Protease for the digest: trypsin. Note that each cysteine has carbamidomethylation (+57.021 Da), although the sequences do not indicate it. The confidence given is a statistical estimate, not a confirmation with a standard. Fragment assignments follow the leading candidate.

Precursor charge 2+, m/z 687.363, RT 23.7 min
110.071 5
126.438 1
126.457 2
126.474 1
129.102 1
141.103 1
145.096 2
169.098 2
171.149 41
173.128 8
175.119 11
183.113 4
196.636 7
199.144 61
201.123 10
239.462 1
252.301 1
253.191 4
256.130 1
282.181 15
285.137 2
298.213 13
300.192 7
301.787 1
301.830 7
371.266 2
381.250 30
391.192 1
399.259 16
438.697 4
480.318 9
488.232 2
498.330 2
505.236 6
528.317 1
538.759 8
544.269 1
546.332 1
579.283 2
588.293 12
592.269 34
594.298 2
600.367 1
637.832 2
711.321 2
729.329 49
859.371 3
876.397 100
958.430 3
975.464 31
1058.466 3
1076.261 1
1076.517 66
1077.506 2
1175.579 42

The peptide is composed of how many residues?
A total of 12 residues.

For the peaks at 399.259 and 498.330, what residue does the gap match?
The match is valine (V): gap 99.071, residue mass 99.068.

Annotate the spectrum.
y1 +R (175.119) | y3 +SE (391.192) | y4 +N (505.236) | y5 +S (592.269) | y6 +H (729.329) | y7 +F (876.397) | y7^2+ (438.697) | y8 +V (975.464) | y8^2+ (488.232) | y9 +T (1076.517) | y9^2+ (538.759) | y10 +V (1175.579) | y10^2+ (588.293) | y11^2+ +V (637.832) | b2 +VV (199.144) | b3 +V (298.213) | b4 +T (399.259) | b5 +V (498.330) | y6-H2O (711.321) | y7-NH3 (859.371) | y8-NH3 (958.430) | y10-H2O^2+ (579.283) | b4-H2O (381.250) | b5-H2O (480.318) | a2 (171.149) | a4 (371.266) | internal-VT-CO (173.128) | internal-VT-H2O (183.113) | internal-VT (201.123) | internal-VVT-H2O (282.181) | internal-FH (285.137) | internal-VVT (300.192) | Imm-H (110.071)

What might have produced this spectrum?
VVVTVFHSNSER
Probability: 99%

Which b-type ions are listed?
b2, b3, b4 and b5.

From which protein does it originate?
Uncharacterized protein (SMACR_06411, A0A8S8ZEP7), residues 294 to 305.

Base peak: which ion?
The ion at m/z 876.397 is y7, corresponding to the last 7 residues (FHSNSER), charge 1+.

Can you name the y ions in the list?
y1, y3, y4, y5, y6, y7, y8, y9, y10 and y11.